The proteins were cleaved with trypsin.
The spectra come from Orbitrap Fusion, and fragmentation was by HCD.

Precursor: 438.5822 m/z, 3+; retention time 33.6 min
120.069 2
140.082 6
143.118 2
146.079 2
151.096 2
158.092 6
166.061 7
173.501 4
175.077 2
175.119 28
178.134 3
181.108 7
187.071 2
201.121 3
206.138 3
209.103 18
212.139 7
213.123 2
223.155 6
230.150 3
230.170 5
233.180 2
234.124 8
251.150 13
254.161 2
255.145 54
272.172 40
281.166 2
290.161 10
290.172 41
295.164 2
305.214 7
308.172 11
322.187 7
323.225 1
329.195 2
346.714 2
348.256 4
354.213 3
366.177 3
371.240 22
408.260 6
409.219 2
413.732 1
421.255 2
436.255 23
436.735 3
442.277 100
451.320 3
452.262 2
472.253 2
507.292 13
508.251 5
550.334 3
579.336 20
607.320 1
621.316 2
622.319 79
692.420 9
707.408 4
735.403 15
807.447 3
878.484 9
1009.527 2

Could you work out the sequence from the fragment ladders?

For precursor m/z 438.5822 and charge 3+: neutral mass 1312.725 Da.

y series (read from the C-terminus; start 19.018, water plus a proton):
y1 175.119: +156.101 = R
y2 272.172: +97.053 = P
y3 371.240: +99.068 = V
y4 442.277: +71.037 = A
y5 579.336: +137.059 = H
y6 692.420: +113.084 = L/I
y7 807.447: +115.027 = D
y8 878.484: +71.037 = A
From: last y ion; to: whole peptide (MH+); difference: 435.25 = M with the terminal +304.21

b series from the N-terminal end, starting value H+ (1.007):
b1 436.255: +435.248 = M with the terminal +304.21
b2 507.292: +71.037 = A
b3 622.319: +115.027 = D
b4 735.403: +113.084 = L/I

Spectrum assigned to [TMTpro]-MADLHAVPR (calc. 1312.725 Da). The mass differences alone cannot distinguish L from I.

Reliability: 99%
Assigned peaks:
158.092	y1-17
175.119	y1
181.108	int. HA-28
187.071	int. AD
209.103	int. HA
223.155	int. LH-28
251.150	int. LH
254.161	y2-18
255.145	y2-17
272.172	y2
290.172	y5^2
305.214	cleaved tag
308.172	int. HAV
322.187	int. LHA
346.714	y6^2
354.213	y3-17
366.177	int. DLH
371.240	y3
408.260	a1
421.255	int. LHAV
436.255	b1
436.735	b5^2
442.277	y4
472.253	b6^2
507.292	b2
579.336	y5
622.319	b3
692.420	y6
707.408	a4
735.403	b4
807.447	y7
878.484	y8